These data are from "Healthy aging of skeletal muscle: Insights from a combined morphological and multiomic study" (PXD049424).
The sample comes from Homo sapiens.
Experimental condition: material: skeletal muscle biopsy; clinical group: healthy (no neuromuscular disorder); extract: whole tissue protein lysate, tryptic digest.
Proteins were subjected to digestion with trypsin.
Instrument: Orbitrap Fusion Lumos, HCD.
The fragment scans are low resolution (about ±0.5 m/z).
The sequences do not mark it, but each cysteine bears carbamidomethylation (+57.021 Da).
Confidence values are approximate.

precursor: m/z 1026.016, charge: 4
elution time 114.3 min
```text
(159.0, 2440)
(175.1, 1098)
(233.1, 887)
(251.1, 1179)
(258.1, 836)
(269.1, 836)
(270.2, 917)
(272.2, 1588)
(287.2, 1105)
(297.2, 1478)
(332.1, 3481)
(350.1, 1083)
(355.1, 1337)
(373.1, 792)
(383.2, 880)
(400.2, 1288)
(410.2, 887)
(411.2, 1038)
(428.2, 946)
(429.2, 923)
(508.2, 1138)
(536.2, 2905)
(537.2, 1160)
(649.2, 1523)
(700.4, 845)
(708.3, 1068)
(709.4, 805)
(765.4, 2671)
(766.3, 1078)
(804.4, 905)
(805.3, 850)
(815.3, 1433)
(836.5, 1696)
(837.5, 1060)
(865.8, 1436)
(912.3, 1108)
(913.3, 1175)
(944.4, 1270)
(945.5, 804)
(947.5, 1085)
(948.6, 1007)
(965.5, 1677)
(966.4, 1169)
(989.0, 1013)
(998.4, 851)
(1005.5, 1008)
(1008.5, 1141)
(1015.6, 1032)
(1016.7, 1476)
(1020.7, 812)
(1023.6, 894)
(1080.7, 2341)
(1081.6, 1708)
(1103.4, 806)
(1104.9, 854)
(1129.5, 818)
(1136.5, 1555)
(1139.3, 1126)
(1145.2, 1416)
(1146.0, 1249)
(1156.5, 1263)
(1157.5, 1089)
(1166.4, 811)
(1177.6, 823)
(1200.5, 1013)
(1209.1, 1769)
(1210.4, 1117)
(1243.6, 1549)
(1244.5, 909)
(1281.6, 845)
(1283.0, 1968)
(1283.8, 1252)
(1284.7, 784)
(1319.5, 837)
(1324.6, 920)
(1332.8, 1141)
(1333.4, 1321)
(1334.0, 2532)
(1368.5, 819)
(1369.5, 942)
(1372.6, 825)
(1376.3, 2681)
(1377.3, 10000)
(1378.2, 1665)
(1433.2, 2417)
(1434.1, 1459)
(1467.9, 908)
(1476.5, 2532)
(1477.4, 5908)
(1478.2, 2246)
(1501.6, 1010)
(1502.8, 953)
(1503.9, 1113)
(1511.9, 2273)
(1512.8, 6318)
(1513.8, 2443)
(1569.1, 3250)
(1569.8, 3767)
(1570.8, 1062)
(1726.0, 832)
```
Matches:
1. YSVWIGGSILASLSTFQQM[+15.9949]WISKQEYDEAGPSIVHR with an M+1 precursor (0.45)
2. YSVWIGGSILASLSTFQQM[+15.9949]WISKQ[+0.9840]EYDEAGPSIVHR (0.40)
The extra dalton could be deamidation or an isotope peak.
Neutral mass: 4100.035 Da (M+1 peak)
Interpreted peaks for the first candidate: 159.0 Imm-W, 175.1 y1, 233.1 b2-H2O, 251.1 b2, 332.1 b3-H2O, 350.1 b3, 373.1 b7-H2O++, 383.2 y7++, 411.2 y3, 508.2 a4, 536.2 b4, 537.2 b4 M+1, 649.2 b5, 708.3 y6, 765.4 y7, 766.3 y7 M+1, 836.5 y8, 837.5 y8 M+1, 947.5 y9-H2O, 965.5 y9, 966.4 y9 M+1, 1129.5 b11-H2O, 1136.5 b20++ or y19-H2O++, 1243.6 y11, 1244.5 y11 M+1, 1372.6 y12, 1377.3 y23++, 1477.4 y25++, 1512.8 y26++, 1569.1 y27++